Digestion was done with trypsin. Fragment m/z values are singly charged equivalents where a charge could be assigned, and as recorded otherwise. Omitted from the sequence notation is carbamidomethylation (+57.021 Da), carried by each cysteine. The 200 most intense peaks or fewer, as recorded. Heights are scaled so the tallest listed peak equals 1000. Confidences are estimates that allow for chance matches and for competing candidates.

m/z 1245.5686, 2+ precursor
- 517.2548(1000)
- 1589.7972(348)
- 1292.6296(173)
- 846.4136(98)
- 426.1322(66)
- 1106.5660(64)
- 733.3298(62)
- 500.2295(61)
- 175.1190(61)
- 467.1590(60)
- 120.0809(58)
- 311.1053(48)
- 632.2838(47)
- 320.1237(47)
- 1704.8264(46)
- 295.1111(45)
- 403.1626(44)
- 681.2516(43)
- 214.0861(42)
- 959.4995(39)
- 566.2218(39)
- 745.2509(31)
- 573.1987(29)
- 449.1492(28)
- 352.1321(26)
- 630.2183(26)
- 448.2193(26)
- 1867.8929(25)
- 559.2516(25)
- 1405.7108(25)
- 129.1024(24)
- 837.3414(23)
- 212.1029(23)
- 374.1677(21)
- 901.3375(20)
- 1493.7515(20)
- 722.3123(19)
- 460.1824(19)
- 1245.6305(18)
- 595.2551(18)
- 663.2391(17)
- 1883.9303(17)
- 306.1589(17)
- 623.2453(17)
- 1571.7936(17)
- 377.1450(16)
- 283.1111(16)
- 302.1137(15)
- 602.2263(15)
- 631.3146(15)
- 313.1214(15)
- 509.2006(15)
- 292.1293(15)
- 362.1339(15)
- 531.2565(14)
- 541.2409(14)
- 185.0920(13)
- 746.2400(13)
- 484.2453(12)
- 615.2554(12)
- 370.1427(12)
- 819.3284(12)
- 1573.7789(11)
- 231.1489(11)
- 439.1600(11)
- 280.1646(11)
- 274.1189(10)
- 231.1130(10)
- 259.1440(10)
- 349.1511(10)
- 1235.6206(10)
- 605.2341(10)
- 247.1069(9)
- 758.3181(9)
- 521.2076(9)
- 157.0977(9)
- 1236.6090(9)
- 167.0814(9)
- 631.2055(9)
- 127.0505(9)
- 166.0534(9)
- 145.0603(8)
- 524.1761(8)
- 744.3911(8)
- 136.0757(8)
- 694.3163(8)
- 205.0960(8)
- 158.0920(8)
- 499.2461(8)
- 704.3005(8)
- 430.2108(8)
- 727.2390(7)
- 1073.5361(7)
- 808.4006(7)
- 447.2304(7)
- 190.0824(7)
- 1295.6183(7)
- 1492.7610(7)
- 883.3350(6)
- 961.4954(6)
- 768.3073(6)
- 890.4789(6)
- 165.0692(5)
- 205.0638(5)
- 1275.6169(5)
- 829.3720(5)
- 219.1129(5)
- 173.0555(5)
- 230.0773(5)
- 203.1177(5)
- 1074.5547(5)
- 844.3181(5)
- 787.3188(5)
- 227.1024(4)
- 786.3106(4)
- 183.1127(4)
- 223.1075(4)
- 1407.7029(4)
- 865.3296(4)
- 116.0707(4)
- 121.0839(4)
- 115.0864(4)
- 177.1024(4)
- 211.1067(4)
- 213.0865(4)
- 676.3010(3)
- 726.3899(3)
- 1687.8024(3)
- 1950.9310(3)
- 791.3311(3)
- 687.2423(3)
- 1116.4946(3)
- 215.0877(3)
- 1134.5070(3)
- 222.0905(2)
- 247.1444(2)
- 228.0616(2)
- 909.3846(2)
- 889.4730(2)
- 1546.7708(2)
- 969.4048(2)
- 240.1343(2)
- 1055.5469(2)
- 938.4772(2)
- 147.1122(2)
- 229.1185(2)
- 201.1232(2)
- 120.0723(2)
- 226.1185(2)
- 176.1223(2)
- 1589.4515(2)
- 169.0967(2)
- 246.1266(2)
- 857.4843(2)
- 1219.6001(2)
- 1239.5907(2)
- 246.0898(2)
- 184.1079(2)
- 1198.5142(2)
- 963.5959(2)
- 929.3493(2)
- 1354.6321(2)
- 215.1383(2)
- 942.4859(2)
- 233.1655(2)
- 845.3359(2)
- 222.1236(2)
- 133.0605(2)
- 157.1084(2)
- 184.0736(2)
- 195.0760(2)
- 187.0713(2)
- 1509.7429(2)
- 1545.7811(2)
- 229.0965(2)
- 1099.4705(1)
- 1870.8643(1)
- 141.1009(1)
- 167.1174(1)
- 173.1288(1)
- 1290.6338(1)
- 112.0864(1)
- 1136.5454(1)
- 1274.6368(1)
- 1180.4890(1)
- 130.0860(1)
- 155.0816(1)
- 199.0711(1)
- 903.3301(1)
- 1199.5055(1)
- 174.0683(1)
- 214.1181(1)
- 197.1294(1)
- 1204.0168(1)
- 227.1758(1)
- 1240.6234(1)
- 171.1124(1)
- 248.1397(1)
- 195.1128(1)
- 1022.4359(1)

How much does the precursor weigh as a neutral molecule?
2489.123 Da, which is the difference m/z − 1.00728 multiplied by 2.

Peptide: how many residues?
Length: 22 residues.

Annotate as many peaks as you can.
517.25 (y4), 1589.80 (y14), 1292.63 (y11), 846.41 (y7), 426.13 (internal M(ox)YD), 1106.57 (y9), 733.33 (y6), 500.23 (y4-NH3), 175.12 (y1), 467.16 (internal N(deam)GFM(ox)), 120.08 (immonium F), 311.11 (internal M(ox)Y), 632.28 (y5), 320.12 (internal N(deam)GF), 1704.83 (y15), 295.11 (internal FM(ox)), 959.50 (y8), 573.20 (internal FM(ox)YD), 352.13 (internal GFM(ox)), 1867.89 (y16), 559.25 (b6-CH4SO), 1405.71 (y12), 129.10 (a2), 837.34 (b8-CH4SO), 212.10 (internal PN), 901.34 (b8), 722.31 (b7-CH4SO), 595.26 (a6), 306.16 (y2), 623.25 (b6), 1571.79 (y14-H2O), 283.11 (internal M(ox)Y-CO), 185.09 (internal PS), 615.26 (y5-NH3), 605.23 (b6-H2O), 758.32 (a7), 157.10 (b2), 167.08 (internal PS-H2O), 145.06 (internal N(deam)G-CO), 136.08 (immonium Y), 205.10 (internal GF), 158.09 (y1-NH3), 499.25 (y4-H2O), 883.34 (b8-H2O), 768.31 (b7-H2O), 173.06 (internal N(deam)G), 787.32 (b7 isotope), 786.31 (b7), 183.11 (internal SI-H2O), 121.08 (immonium F isotope), 177.10 (internal GF-CO), 213.09 (internal DP), 1687.80 (y15-NH3), 1950.93 (y17-CH4SO), 1134.51 (b11-CH4SO), 201.12 (internal SI), 176.12 (y1 isotope), 246.09 (internal NM), 184.11 (internal PN-CO), 1198.51 (b11), 215.14 (internal LT), 157.11 (y1-H2O), 187.07 (internal GE), 173.13 (internal SI-CO), 112.09 (immonium R-NH3), 1180.49 (b11-H2O), 197.13 (internal LT-H2O), 227.18 (internal IL), 171.11 (internal IG)

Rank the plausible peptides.
GVN(deam)GFM(ox)YDPSIGEFILTDPNMR
How sure: highly likely

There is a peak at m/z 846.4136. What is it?
The ion observed at m/z 846.4136 is y7. It represents the last 7 residues (LTDPNMR), charge 1+.